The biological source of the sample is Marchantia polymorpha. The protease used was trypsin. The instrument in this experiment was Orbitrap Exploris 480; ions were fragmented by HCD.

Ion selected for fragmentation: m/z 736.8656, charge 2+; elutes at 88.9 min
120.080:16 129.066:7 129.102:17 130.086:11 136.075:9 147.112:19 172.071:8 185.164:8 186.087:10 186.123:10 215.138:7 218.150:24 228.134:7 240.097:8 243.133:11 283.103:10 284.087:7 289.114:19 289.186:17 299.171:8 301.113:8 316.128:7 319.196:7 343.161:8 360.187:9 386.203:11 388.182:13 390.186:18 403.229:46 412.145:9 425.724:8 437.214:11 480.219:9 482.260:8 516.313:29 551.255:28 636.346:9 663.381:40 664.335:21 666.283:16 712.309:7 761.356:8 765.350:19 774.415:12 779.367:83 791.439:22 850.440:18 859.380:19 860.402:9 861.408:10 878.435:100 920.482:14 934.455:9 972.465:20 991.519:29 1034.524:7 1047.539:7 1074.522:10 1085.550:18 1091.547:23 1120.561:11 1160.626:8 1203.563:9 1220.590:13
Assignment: SSNVLLFDDYTAK (almost certain)
Calculated monoisotopic mass: 1471.7195 Da; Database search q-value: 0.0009; Protein's organism: Marchantia polymorpha; Order not shown by the fragments: S1-N3
Fragment ions:
y2: 218.15
y8: 972.47
b3: 289.11
y1: 147.11
y7: 859.38
y9: 1085.55
y1-H2O: 129.10
imm(F): 120.08
b4: 388.18
y1-NH3: 130.09
a4: 360.19
imm(Y): 136.08
y4: 482.26
y3: 319.20
y6: 712.31
Further peaks fit a co-eluting peptide: LGEHNIDVLEGNEQFINAAK [z=3] - y3 289.19, y4 403.23, b4 437.21, y5 516.31, b5 551.26, y6 663.38, b6 664.34, b7 779.37, y7 791.44, b8 878.44, y8 920.48, b9 991.52, y9 1034.52, y10 1091.55, b10 1120.56, y11 1220.59